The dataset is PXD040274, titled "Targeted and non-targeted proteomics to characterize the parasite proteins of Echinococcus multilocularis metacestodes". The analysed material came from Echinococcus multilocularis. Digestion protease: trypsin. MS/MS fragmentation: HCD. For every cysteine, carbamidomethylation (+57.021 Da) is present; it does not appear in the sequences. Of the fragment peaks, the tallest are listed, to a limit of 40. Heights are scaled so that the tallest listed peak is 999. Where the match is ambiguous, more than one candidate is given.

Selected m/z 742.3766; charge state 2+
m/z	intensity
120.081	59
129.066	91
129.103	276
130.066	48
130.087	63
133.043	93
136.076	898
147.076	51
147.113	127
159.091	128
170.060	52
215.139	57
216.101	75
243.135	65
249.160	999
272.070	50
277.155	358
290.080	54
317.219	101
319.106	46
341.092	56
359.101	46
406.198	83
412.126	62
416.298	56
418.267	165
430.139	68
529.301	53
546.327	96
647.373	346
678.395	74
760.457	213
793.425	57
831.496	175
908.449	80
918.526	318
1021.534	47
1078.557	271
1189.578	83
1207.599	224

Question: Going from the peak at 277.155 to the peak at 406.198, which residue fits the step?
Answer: The gap comes to 129.043. The residue that fits is glutamate (E), residue mass 129.043.

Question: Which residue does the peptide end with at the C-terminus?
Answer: Lysine [K].

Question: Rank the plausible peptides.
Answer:
1) YLECSALTQTGLK - very strong, 99%

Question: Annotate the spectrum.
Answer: 147.113 is y1, 317.219 is y3, 418.267 is y4, 546.327 is y5, 647.373 is y6, 760.457 is y7, 831.496 is y8, 918.526 is y9, 1078.557 is y10, 1207.599 is y11, 277.155 is b2, 406.198 is b3, 129.103 is y1-H2O, 130.087 is y1-NH3, 529.301 is y5-NH3, 249.160 is a2, 215.139 is int(LT), 243.135 is int(LE), 272.070 is int(EC-H2O), 290.080 is int(EC), 319.106 is int(CSA), 133.043 is Imm-C(cam), 136.076 is Imm-Y

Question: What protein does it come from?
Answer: Ras C3 botulinum toxin substrate 2 (EmuJ_000261400, A0A087W277), residues 154 to 166.

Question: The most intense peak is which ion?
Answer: m/z 249.160, ion a2, the first 2 residues (YL), charge 1+, minus CO.